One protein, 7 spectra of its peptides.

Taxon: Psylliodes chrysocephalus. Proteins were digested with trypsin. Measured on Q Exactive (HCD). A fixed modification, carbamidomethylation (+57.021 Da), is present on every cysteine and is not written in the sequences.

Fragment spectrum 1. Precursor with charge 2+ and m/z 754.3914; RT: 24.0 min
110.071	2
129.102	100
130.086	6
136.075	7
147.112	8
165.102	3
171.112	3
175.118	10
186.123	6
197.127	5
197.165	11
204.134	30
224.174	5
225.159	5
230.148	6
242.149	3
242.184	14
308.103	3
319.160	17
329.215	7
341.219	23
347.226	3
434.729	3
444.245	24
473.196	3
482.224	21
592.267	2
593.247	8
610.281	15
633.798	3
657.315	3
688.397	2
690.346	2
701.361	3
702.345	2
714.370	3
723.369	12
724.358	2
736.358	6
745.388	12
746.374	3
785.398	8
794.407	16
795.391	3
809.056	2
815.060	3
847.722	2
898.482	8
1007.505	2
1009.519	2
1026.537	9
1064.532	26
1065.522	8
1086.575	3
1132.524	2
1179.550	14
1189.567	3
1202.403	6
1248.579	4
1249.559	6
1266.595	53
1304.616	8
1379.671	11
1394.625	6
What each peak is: y1-H2O = 129.102, y12 = 1266.595, y2 = 204.134, y10 = 1064.532, b4 = 444.245, y4 = 482.224, y3 = 319.160, y7 = 794.407, y5 = 610.281, b2 = 242.184, y11 = 1179.550, precursor-H2O²⁺ = 745.388, y6 = 723.369, y13 = 1379.671, y1 = 147.112, y5-NH3 = 593.247, b9 = 898.482, b3 = 329.215, Y immonium = 136.075, y2-H2O = 186.123, y1-NH3 = 130.086, y12-NH3 = 1249.559, b2-H2O = 224.174, b2-NH3 = 225.159, y12-H2O = 1248.579, int. VA = 171.112, b7 = 714.370, int. LQ = 242.149, y12²⁺ = 633.798, b10-NH3 = 1009.519, y9 = 1007.505, y5-H2O = 592.267, y13²⁺ = 690.346
Ranked matches: {"KISN[Deamidated]GNVALQYDGK": "almost certain, 99%"}

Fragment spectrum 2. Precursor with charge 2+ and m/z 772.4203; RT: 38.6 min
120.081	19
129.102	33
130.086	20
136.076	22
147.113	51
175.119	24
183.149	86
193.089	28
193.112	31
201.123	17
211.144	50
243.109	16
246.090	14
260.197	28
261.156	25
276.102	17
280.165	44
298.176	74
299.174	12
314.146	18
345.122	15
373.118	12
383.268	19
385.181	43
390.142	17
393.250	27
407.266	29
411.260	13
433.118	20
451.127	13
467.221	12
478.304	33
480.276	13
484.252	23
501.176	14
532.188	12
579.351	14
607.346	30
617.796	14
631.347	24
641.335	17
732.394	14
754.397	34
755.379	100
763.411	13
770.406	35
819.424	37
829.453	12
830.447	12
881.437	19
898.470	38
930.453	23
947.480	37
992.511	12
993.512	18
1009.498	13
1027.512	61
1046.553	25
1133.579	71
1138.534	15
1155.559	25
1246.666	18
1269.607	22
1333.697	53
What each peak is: a2 = 183.149, b3 = 298.176, y11 = 1133.579, y13 = 1333.697, y1 = 147.113, b2 = 211.144, b3-H2O = 280.165, y8 = 819.424, y9 = 947.480, y1-H2O = 129.102, b4-H2O = 393.250, y2 = 261.156, y10 = 1046.553, y6 = 631.347, y9-NH3 = 930.453, y1-NH3 = 130.086, a4 = 383.268, y12 = 1246.666, int. LS = 201.123, b6-H2O = 579.351, y7 = 732.394, precursor-H2O²⁺ = 763.411, b4 = 411.260
Ranked matches: {"PLSISVQSTGAELNK": "almost certain, 99%"}

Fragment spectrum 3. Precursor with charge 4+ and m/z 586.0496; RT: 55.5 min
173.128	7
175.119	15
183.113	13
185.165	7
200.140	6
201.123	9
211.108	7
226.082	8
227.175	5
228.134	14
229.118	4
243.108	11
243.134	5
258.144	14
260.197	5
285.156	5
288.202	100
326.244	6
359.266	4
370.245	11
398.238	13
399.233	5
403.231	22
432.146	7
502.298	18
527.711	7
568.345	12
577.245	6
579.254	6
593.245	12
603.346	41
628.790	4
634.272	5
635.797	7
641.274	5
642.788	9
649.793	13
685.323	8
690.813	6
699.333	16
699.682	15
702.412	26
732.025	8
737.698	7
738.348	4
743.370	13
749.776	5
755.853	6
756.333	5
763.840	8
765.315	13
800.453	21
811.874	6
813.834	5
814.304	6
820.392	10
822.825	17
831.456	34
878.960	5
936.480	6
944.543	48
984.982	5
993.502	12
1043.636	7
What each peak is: y2 = 288.202, y8 = 944.543, y5 = 603.346, y7 = 831.456, y6 = 702.412, y3 = 403.231, y4 = 502.298, b12²⁺ = 699.333, y1 = 175.119, b2 = 228.134, int. VT-H2O = 183.113, b11²⁺ = 649.793, y19³⁺ = 743.370, y17²⁺ = 993.502, int. NQ = 243.108, b14²⁺ = 820.392, int. VT = 201.123, b18³⁺ = 685.323, int. VT-CO = 173.128, b2-NH3 = 211.108, b12-NH3²⁺ = 690.813, a2 = 200.140, y16²⁺ = 936.480, b14-NH3²⁺ = 811.874, int. LE = 243.134, b11-NH3²⁺ = 641.274, y17-NH3²⁺ = 984.982, y15²⁺ = 878.960, int. EV = 229.118
Ranked matches: {"INQNDADKFN[Deamidated]HVLEVTVDLR": "highly likely, 85%", "INQN[Deamidated]DADKFNHVLEVTVDLR": "less likely, 5%"}
Localization is not certain.

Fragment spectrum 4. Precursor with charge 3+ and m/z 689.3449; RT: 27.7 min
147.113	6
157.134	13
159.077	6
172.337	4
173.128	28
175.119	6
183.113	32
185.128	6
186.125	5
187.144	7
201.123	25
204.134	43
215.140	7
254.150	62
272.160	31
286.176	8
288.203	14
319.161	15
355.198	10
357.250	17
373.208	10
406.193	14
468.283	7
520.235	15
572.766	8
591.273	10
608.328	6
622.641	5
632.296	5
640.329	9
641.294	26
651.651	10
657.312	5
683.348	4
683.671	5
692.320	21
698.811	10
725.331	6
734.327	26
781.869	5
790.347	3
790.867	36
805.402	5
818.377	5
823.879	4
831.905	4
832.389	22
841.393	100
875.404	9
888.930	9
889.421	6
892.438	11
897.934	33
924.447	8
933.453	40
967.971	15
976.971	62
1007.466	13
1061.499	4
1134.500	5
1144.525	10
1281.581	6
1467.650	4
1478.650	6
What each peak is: y16²⁺ = 841.393, y19²⁺ = 976.971, b3-H2O = 254.150, y2 = 204.134, y18²⁺ = 933.453, y15²⁺ = 790.867, y17²⁺ = 897.934, b2-H2O = 183.113, b3 = 272.160, a2 = 173.128, y12²⁺ = 641.294, y14²⁺ = 734.327, b2 = 201.123, y16-H2O²⁺ = 832.389, y7 = 692.320, y3 = 319.161, y5 = 520.235, y19-H2O²⁺ = 967.971, y4 = 406.193, int. AI-CO = 157.134, y10 = 1007.466, y9 = 892.438, y11 = 1144.525, y13²⁺ = 698.811, y19³⁺ = 651.651, int. SAIT = 373.208, y6 = 591.273, y9-NH3 = 875.404, y17-H2O²⁺ = 888.930, y18-H2O²⁺ = 924.447, y11²⁺ = 572.766, int. AIT = 286.176, int. IT = 215.140, int. IT-CO = 187.144, b5-H2O = 468.283, y1 = 147.113, y12 = 1281.581, y17-NH3²⁺ = 889.421, int. AI = 185.128, int. SA = 159.077, y18³⁺ = 622.641, y2-H2O = 186.125, y8 = 805.402, precursor-NH3³⁺ = 683.671, y15-H2O²⁺ = 781.869, y14 = 1467.650
Ranked matches: {"ISAITLADHHDSITANSN[Deamidated]GK": "almost certain, 99%"}

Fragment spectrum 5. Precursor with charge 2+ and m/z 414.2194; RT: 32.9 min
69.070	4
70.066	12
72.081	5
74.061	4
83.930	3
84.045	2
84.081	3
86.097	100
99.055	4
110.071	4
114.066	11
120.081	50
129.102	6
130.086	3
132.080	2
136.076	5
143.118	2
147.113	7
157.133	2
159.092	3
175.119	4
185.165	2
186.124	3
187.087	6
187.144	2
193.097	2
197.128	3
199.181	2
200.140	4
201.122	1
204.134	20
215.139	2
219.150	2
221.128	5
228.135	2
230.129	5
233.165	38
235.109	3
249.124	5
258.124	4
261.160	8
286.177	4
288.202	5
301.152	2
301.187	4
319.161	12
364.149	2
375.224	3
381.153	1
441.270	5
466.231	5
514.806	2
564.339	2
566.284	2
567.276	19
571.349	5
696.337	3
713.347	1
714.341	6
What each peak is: L/I immonium = 86.097, F immonium = 120.081, a2 = 233.165, y2 = 204.134, y5 = 567.276, y3 = 319.161, b2 = 261.160, y1 = 147.113, y1-H2O = 129.102, y6 = 714.341, y4 = 466.231, int. FT-CO = 221.128, int. FT = 249.124, T immonium = 74.061, K-NH3 immonium = 84.081, y2-H2O = 186.124, y1-NH3 = 130.086, y6-H2O = 696.337, int. TFD = 364.149, y3-H2O = 301.152
Ranked matches: {"IFTFDGK": "almost certain, 99%"}

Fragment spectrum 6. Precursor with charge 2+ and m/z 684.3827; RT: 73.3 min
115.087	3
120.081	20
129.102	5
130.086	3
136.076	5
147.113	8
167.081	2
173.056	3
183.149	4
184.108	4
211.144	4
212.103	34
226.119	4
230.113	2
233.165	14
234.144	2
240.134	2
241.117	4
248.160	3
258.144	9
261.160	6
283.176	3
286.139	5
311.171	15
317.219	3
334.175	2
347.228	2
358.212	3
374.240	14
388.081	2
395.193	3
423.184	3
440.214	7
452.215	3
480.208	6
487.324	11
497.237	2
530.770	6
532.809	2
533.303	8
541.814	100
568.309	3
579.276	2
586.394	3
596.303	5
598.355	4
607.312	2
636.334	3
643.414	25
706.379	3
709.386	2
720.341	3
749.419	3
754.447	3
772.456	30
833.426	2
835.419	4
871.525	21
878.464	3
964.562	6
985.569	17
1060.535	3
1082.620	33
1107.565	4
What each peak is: y11²⁺ = 541.814, int. PN = 212.103, y11 = 1082.620, y8 = 772.456, y7 = 643.414, y9 = 871.525, y10 = 985.569, int. PNV = 311.171, y4 = 374.240, y5 = 487.324, a3 = 258.144, y11-NH3²⁺ = 533.303, y1 = 147.113, int. PNVE = 440.214, b5-NH3 = 480.208, b3 = 286.139, y1-H2O = 129.102, b6 = 596.303, int. LP = 211.144, int. LP-CO = 183.149, int. PN-CO = 184.108, y12²⁺ = 598.355, b2 = 173.056, y1-NH3 = 130.086, y8-H2O = 754.447, y3 = 317.219, a6 = 568.309, y6 = 586.394, b5 = 497.237, b6-NH3 = 579.276, y11-H2O²⁺ = 532.809
Ranked matches: {"N[Deamidated]GLPNVEGVIGGLK": "almost certain, 98%"}

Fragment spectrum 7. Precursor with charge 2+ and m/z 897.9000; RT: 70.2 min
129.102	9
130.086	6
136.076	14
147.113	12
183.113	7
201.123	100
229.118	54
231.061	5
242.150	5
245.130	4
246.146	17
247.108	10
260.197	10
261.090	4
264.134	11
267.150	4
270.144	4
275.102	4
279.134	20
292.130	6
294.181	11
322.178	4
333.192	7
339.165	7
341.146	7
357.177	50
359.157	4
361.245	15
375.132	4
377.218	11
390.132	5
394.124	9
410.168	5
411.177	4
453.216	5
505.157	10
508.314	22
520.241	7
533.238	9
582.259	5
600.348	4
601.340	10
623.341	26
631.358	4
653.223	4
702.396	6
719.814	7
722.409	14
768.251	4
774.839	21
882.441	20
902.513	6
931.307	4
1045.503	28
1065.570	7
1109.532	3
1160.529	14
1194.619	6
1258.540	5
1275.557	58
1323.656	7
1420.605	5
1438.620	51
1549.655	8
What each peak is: a2 = 201.123, y10 = 1275.557, b2 = 229.118, y11 = 1438.620, b3 = 357.177, y8 = 1045.503, y5 = 623.341, y4 = 508.314, y12-H2O²⁺ = 774.839, y7 = 882.441, y3 = 361.245, y9 = 1160.529, y6 = 722.409, Y immonium = 136.076, y1 = 147.113, int. QY-CO = 264.134, y2 = 260.197, y1-H2O = 129.102, int. YN[Deamidated]D = 394.124, y12-NH3 = 1549.655, b4 = 520.241, b3-H2O = 339.165, y11²⁺ = 719.814, y1-NH3 = 130.086, int. QY = 292.130, y10-NH3 = 1258.540, int. LQ = 242.150, y11-H2O = 1420.605, int. N[Deamidated]D = 231.061, int. CVD = 375.132
Ranked matches: {"DLQYN[Deamidated]DYCVDFTLK": "almost certain, 99%"}

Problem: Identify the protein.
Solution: Apolipophorin (PSYICH_LOCUS3168, A0A9P0CET2).